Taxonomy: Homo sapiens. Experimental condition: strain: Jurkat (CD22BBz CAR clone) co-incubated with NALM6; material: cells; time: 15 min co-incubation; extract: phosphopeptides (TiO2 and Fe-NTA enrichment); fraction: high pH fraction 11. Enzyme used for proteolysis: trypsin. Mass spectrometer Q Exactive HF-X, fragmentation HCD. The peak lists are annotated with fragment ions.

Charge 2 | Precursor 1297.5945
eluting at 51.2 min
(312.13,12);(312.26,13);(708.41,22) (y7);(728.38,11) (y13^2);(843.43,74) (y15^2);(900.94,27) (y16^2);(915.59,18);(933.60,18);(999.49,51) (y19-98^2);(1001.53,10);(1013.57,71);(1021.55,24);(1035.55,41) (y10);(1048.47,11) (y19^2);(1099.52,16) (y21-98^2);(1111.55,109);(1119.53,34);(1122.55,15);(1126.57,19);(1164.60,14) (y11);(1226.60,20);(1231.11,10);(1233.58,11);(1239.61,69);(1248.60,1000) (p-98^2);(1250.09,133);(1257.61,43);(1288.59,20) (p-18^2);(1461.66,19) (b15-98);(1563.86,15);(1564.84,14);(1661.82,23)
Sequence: GAVAAEGAS[Phospho]DTER[Label:13C(6)]EEPTESQGLAAR[Label:13C(6)]
Confidence in the match: 0.90
Molecular formula: C88[13C]12H165N32O46P
Calculated monoisotopic mass: 2593.1696 Da
Mass error: +1.9 ppm
Intensity explained: 66%
Species: Homo sapiens